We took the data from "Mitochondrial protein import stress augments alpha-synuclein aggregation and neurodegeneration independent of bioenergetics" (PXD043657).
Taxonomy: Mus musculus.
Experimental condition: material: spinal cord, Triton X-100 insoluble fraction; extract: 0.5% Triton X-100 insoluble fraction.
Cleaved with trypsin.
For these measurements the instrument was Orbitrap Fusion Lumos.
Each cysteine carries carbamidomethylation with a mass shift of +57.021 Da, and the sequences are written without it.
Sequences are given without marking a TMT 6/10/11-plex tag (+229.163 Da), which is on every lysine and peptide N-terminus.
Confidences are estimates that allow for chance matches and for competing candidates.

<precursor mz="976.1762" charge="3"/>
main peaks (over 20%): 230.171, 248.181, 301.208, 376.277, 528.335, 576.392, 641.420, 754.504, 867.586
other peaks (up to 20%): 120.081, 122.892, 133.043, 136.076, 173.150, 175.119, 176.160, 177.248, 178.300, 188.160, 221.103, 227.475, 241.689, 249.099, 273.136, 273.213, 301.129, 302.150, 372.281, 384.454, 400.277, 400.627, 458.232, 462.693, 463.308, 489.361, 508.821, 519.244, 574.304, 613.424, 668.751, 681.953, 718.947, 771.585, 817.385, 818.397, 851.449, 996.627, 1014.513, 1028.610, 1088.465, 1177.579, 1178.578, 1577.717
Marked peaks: {"133.043": "imm(C(cam))", "136.076": "imm(Y)", "230.171": "intact tag", "273.136": "int HY-CO", "273.213": "a1", "301.129": "int HY", "301.208": "b1", "372.281": "a2", "376.277": "y1", "400.277": "b2", "489.361": "y2", "528.335": "b3", "576.392": "y3", "613.424": "a4", "641.420": "b4", "754.504": "b5", "851.449": "y5", "867.586": "b6", "996.627": "b7", "1014.513": "y6", "1177.579": "y7"}
Likeliest peptide: AVQLLLETSADNQHYYCDSLK (0.99)
Modified residues: only the fixed ones
Formula: C123[13C]8H206N30[15N]2O41S
Theoretical neutral mass: 2925.4948 Da
Error: +4.1 ppm
Explained intensity: 68%
Cleavages seen: 13 of 20
From protein: WD repeat-containing protein 11 (Wdr11, Q8K1X1)
Species: Mus musculus
Precursor neutral mass: 2925.507 Da
Stretches of unproven order: T8-H14, C17-D18